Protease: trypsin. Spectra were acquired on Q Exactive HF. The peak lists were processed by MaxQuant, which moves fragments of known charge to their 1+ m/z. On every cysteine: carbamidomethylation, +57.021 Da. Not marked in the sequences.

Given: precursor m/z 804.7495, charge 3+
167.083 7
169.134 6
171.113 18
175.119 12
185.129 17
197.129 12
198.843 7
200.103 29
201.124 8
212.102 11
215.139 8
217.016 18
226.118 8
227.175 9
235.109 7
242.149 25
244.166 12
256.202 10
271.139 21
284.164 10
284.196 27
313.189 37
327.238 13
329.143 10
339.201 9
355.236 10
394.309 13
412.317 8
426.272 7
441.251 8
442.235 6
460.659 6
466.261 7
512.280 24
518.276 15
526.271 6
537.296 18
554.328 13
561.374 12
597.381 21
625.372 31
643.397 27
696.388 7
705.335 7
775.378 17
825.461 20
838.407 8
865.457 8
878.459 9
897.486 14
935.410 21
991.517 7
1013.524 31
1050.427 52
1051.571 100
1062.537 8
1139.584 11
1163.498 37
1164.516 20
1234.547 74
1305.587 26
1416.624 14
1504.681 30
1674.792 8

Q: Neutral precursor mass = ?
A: With 1.00728 as the proton mass, (m/z − 1.00728) × 3 = 2411.227 Da.

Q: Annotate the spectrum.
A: 1234.55 y11+; 1050.43 y9+; 313.19 QAL internal; 1163.50 y10+; 625.37 b7+; 1504.68 y14+; 284.20 b3+; 1305.59 y12+; 242.15 GIA internal; 271.14 AAQ internal; 935.41 y8+; 537.30 b6-NH3+; 171.11 b2+; 775.38 y7+; 518.28 y4+; 1416.62 y13-NH3+; 554.33 b6+; 327.24 a4+; 256.20 a3+; 355.24 b4+; 1674.79 y16+; 426.27 b5+

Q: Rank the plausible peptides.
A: LGIAAQALGIAQAALDCAADYAHK
Probability: 99%

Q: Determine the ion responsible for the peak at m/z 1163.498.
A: m/z 1163.498 is labelled y10+, which refers to the last 10 residues (LDCAADYAHK), charge 1+.

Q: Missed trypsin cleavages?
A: None present.